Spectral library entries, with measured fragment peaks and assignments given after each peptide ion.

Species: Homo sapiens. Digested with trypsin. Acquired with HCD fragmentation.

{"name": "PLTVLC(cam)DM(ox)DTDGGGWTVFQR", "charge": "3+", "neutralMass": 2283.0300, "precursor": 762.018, "peak_list": [[110.072, 89], [120.080, 89, "imm F"], [130.066, 226], [143.118, 55], [159.091, 625, "imm W"], [171.114, 40], [173.128, 63, "int. TV-CO"], [175.118, 213, "y1+"], [183.149, 231, "a2+"], [201.124, 75, "int. TV"], [211.144, 171, "b2+"], [215.139, 44, "int. LT"], [216.114, 62, "int. GW-CO"], [221.824, 44], [226.131, 67], [244.108, 81, "int. GW"], [263.070, 91, "int. DM(ox)"], [286.144, 52], [294.182, 125, "b3-H2O+"], [303.177, 162, "y2+"], [312.193, 214, "b3+"], [314.209, 61, "int. LTV"], [367.797, 41], [383.267, 50, "a4+"], [391.200, 42], [393.251, 191, "b4-H2O+"], [411.258, 229, "b4+"], [412.269, 50], [433.220, 73, "y3-NH3+"], [450.245, 555, "y3+"], [496.351, 64, "a5+"], [524.342, 156, "b5+"], [538.123, 115, "int. C(cam)DM(ox)D"], [549.316, 427, "y4+"], [572.758, 45], [650.361, 1000, "y5+"], [667.348, 50], [684.377, 88, "b6+"], [799.405, 104, "b7+"], [836.434, 235, "y6+"], [893.459, 260, "y7+"], [911.825, 46], [928.432, 47, "b8-H2O+"], [950.482, 179, "y8+"], [1007.506, 446, "y9+"], [1060.610, 42], [1061.462, 109, "b9+"], [1122.530, 332, "y10+"], [1223.571, 74, "y11+"], [1277.549, 52, "b11+"], [1338.617, 81, "y12+"], [1431.587, 67], [1448.582, 46, "b14+"]]}
Reliability: 0.99

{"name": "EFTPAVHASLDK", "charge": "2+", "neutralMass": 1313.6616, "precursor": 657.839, "peak_list": [[120.081, 111, "imm F"], [129.102, 188, "y1-H2O+"], [130.086, 114, "y1-NH3+"], [147.113, 233, "y1+"], [169.097, 87, "int. PA"], [175.119, 62], [178.199, 136], [199.108, 49, "int. TP"], [204.134, 91], [225.098, 78], [226.118, 55], [227.103, 145], [231.113, 162], [244.166, 114], [249.123, 623, "a2+"], [253.093, 324], [259.108, 200, "b2-H2O+"], [262.140, 114, "y2+"], [268.166, 70, "int. PAV"], [270.145, 66, "int. TPA"], [277.118, 390, "b2+"], [294.181, 92], [314.150, 106], [319.161, 275], [340.188, 63], [360.155, 224, "b3-H2O+"], [370.136, 56], [373.205, 59], [378.164, 73, "b3+"], [405.222, 72, "int. PAVH"], [432.245, 266], [436.181, 118], [436.683, 127], [455.215, 319], [462.255, 122, "y4+"], [469.259, 753, "y9++"], [476.262, 79, "int. PAVHA"], [510.779, 119, "y10-H2O++"], [512.235, 63], [519.782, 247, "y10++"], [524.246, 80], [530.251, 48], [533.293, 189, "y5+"], [563.291, 56, "int. PAVHAS"], [586.329, 198], [639.828, 68], [640.329, 247], [648.831, 182, "precursor-H2O++"], [649.807, 125], [670.352, 403, "y6+"], [676.377, 68], [706.340, 91], [714.387, 98], [769.421, 201, "y7+"], [791.404, 140], [813.458, 83], [819.425, 60], [840.455, 148, "y8+"], [919.498, 52, "y9-H2O+"], [920.480, 54, "y9-NH3+"], [937.509, 1000, "y9+"], [977.491, 123], [1038.555, 202, "y10+"], [1064.524, 254]]}
Reliability: 0.99

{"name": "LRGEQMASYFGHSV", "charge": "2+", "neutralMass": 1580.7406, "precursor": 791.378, "peak_list": [[120.080, 328, "imm F"], [129.101, 262], [130.065, 78], [130.085, 73], [136.075, 267, "imm Y"], [145.221, 47], [147.112, 144], [167.092, 174, "int. GH-CO"], [171.110, 58], [174.161, 80], [175.118, 167], [178.179, 206], [178.201, 620], [183.148, 48], [195.087, 97, "int. GH"], [201.123, 145], [211.143, 66], [225.098, 73, "int. HS"], [228.134, 75], [229.118, 59], [243.108, 62], [244.163, 51], [253.092, 104], [253.166, 99, "b2-NH3+"], [270.194, 73, "b2+"], [272.170, 97], [278.152, 77], [282.119, 76, "int. GHS"], [324.128, 92], [324.167, 141, "y3-H2O+"], [342.175, 157, "y3+"], [364.164, 62], [399.201, 110, "y4+"], [439.159, 156], [528.267, 66, "y5-H2O+"], [586.222, 114], [609.621, 69], [621.852, 69], [662.325, 118], [675.325, 267], [685.291, 103], [689.322, 268, "b12++"], [698.325, 106, "b6-NH3+"], [709.844, 64], [710.324, 83], [719.348, 89], [723.830, 113, "b13-H2O++"], [732.834, 231, "b13++"], [741.848, 104], [742.348, 120], [782.373, 448, "precursor-H2O++"], [786.392, 136, "b7+"], [873.415, 118, "b8+"], [896.415, 161], [996.508, 74], [1008.487, 155, "a9+"], [1036.489, 312, "b9+"], [1155.558, 298, "a10+"], [1183.557, 269, "b10+"], [1200.588, 89], [1212.590, 177, "a11+"], [1240.577, 1000, "b11+"]]}
Reliability: 0.99

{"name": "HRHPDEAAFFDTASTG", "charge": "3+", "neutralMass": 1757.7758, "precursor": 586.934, "peak_list": [[110.071, 183, "imm H"], [120.081, 933, "imm F"], [125.070, 64], [129.103, 122], [130.087, 62], [136.076, 99], [143.082, 106, "int. AA"], [145.097, 55, "int. TA-CO"], [147.114, 102], [159.077, 202, "y2-H2O+"], [161.093, 129, "int. ST-CO"], [171.076, 201, "int. ST-H2O"], [173.092, 68, "int. TA"], [177.087, 774, "y2+"], [185.164, 66], [189.087, 353, "int. ST"], [199.072, 113, "int. DT-H2O"], [217.082, 82, "int. DT"], [226.122, 66], [228.098, 538], [242.113, 144], [246.108, 132, "y3-H2O+"], [263.102, 98, "int. FD"], [264.119, 111, "y3+"], [267.150, 72], [277.141, 59, "b2-NH3+"], [294.167, 215, "b2+"], [322.157, 254, "b5++"], [346.142, 148, "int. FDT-H2O"], [364.151, 73, "int. FDT"], [386.679, 126, "b6++"], [408.199, 67], [410.170, 85, "int. FFD"], [422.197, 342, "b7++"], [431.227, 188, "b3+"], [436.747, 86], [443.721, 140], [457.716, 1000, "b8++"], [480.263, 80], [517.249, 235], [531.250, 798, "b9++"], [590.787, 125], [604.785, 310, "b10++"], [625.340, 133], [643.306, 155, "b5+"], [653.291, 80, "b11-H2O++"], [662.297, 939, "b11++"], [690.814, 127], [703.815, 471, "b12-H2O++"], [712.818, 149, "b12++"], [739.338, 93, "b13-H2O++"], [748.341, 66, "b13++"], [748.847, 76, "b13++ isotope"], [772.354, 83, "b6+"], [782.855, 122, "b14-H2O++"], [843.386, 83, "b7+"], [886.433, 64, "a8+"], [914.419, 485, "b8+"], [959.519, 60], [1030.437, 53], [1033.502, 76, "a9+"], [1061.492, 323, "b9+"], [1208.566, 66, "b10+"], [1323.595, 102, "b11+"]]}
Reliability: 0.99